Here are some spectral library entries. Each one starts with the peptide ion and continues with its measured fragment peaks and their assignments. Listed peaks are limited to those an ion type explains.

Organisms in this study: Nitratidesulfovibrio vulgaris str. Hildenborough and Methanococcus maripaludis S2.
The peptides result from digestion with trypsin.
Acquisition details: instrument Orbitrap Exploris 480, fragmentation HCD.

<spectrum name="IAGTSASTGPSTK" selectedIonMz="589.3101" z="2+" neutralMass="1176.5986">
<mz_array>1064.526 1046.515 993.488 975.477 936.469 835.419 817.411 748.388 730.376 677.349 659.335 580.305 532.771 523.762 489.268 488.243 483.257 468.739 459.734 432.247 418.209 412.222 409.208 343.200 325.192 317.148 315.207 248.162 242.151 230.115 212.103 185.129 159.077 157.134 147.114 131.082 129.103</mz_array>
<intensity_array>0.49 0.09 1.00 0.14 0.14 0.59 0.05 0.32 0.01 0.41 0.01 0.09 0.01 0.13 0.20 0.14 0.02 0.02 0.06 0.12 0.01 0.03 0.02 0.05 0.04 0.01 0.02 0.02 0.13 0.03 0.01 0.46 0.05 0.46 0.02 0.03 0.01</intensity_array>
<annotation>"y12" "y12-18" "y11" "y11-18" "y10" "y9" "y9-18" "y8" "y8-18" "y7" "y7-18" "p-18^2" "y12^2" "y12-18^2" "y5" "y11-18^2" "b6-18" "y10^2" "y10-18^2" "y4" "y9^2" "b5-18" "y9-18^2" "b4" "b4-18" "int. AGTS" "a4" "y2" "b3" "int. AGT" "int. AGT-18" "b2" "int. GT" "a2" "y1" "int. GT-28" "y1-18"</annotation>
</spectrum>
Assignment confidence: 99%

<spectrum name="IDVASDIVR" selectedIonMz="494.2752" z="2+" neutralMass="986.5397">
<mz_array>874.466 759.437 660.369 589.332 502.301 387.270 328.187 229.120 201.125 175.120</mz_array>
<intensity_array>0.77 0.75 1.00 0.49 0.07 0.16 0.08 0.46 0.19 0.10</intensity_array>
<annotation>"y8" "y7" "y6" "y5" "y4" "y3" "b3" "b2" "a2" "y1"</annotation>
</spectrum>
Assignment confidence: 90%

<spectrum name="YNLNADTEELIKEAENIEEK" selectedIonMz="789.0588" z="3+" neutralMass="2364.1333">
<mz_array>1444.750 1315.706 1202.633 1101.557 1089.547 1045.512 1044.532 1036.012 987.984 979.474 961.453 943.438 930.963 922.453 895.444 837.930 832.408 787.410 761.370 722.885 632.329 545.278 488.214 405.201 391.199 387.189 278.115 276.157 261.088 258.146 250.120 228.136 186.088 147.113 136.076 130.087 129.103</mz_array>
<intensity_array>0.04 0.05 0.15 0.08 0.27 0.15 0.40 0.06 0.47 0.08 0.18 0.05 0.33 0.04 0.24 0.18 0.11 0.04 0.06 0.04 0.08 0.06 0.06 0.10 0.09 0.06 0.73 0.13 0.15 0.08 0.11 0.10 0.05 0.09 1.00 0.04 0.23</intensity_array>
<annotation>"y12" "y11" "y10" "y19^2" "y9" "b18^2" "y18^2" "y18-17^2" "y17^2" "y17-17^2" "y8" "y8-18" "y16^2" "y16-17^2" "y15^2" "y14^2" "y7" "y13^2" "y6" "y12^2" "y5" "y9^2" "b4-17" "y3" "b3" "y3-18" "b2" "y2" "b2-17" "y2-18" "a2" "int. NL" "int. NA" "y1" "imm. Y" "y1-17" "y1-18"</annotation>
</spectrum>
Assignment confidence: 99%